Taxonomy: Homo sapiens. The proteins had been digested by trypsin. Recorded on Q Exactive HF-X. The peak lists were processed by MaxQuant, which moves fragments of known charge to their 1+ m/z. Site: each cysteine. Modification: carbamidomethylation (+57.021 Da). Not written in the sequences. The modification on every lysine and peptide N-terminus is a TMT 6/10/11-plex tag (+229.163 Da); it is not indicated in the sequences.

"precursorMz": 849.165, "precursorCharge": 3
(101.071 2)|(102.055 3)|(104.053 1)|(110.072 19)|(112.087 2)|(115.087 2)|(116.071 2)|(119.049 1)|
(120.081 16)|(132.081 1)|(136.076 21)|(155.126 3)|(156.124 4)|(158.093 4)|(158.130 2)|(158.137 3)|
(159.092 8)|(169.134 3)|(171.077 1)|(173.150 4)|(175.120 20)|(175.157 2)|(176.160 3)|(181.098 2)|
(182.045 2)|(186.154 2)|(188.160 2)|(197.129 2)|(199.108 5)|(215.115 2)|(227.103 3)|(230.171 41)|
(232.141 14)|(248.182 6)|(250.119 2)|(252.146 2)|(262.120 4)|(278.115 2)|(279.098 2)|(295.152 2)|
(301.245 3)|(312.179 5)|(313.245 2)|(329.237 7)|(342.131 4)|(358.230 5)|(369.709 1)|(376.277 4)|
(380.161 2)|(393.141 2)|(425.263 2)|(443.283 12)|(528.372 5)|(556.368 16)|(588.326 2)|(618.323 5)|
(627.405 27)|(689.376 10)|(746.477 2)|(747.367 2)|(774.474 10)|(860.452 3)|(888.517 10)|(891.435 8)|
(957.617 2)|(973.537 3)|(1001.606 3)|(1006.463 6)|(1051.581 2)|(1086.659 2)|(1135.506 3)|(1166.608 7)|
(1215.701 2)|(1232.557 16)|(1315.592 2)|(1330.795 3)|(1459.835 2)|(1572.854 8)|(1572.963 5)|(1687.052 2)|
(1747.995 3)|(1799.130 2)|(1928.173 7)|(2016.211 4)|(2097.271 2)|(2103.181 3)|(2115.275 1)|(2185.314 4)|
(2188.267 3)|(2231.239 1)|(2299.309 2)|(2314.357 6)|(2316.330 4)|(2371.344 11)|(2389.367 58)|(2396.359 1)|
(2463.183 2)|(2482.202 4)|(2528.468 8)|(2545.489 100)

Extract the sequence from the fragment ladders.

Neutral precursor mass: 2544.473 Da, from m/z 849.165 at charge 3+.

The y ions, taken from the C-terminus, build up from water plus a proton (19.018):
y1 175.120: +156.102 = R
y2 232.141: +57.021 = G
y(n) 618.323: +386.182 = a gap that this step does not resolve
y(n) 747.367: +129.044 = E
y(n) 860.452: +113.085 = L/I
y(n) 973.537: +113.085 = L/I
y(n) 1330.795: +357.258 = K(+229.16)
y(n) 1459.835: +129.040 = E
y(n) 2188.267: +728.432 = a gap that this step does not resolve
MH+ exceeds the last y ion by 357.21, corresponding to Q with the terminal +229.16

From a start of one proton (1.007), the b ions read from the N-terminal end:
b1 358.230: +357.223 = Q with the terminal +229.16
b(n) 957.617: +599.387 = a gap that this step does not resolve
b(n) 1086.659: +129.042 = E
b(n) 1215.701: +129.042 = E
b(n) 1572.963: +357.262 = K(+229.16)
b(n) 1799.130: +226.167 = possibly L/I + L/I
b(n) 1928.173: +129.043 = E
b(n) 2185.314: +257.141 = possibly R + T (order not shown)
b(n) 2314.357: +129.043 = E
Delta mass, final b ion to full peptide (MH+ minus water): 213.11 = possibly G + R, or N + V (order not shown)

These steps get as far as Q[599.387]EEKLLE[257.141]EGR, leaving the gaps open. Each L may be isoleucine.

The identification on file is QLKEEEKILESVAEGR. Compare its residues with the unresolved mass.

The gap of 599.387 is LK[+229.1629]E, calculated 599.385.
The gap of 257.141 is SVA, calculated 257.138.
Calculated mass 2544.473 Da; observed 2544.473 Da.

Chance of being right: 99%
Matched peaks: 2545.49 (precursor); 230.17 (intact tag); 175.12 (y1); 232.14 (y2); 1928.17 (b10); 2314.36 (b14); 1572.96 (b7); 618.32 (y6); 358.23 (b1); 2185.31 (b13); 158.09 (y1-NH3); 102.06 (imm E); 860.45 (y8); 1330.80 (y10); 2188.27 (y15); 973.54 (y9); 112.09 (imm R-NH3); 1215.70 (b6); 1086.66 (b5); 1459.84 (y11); 747.37 (y7); 181.10 (y3++); 1799.13 (b9); 957.62 (b4); 101.07 (imm Q); 215.12 (y2-NH3)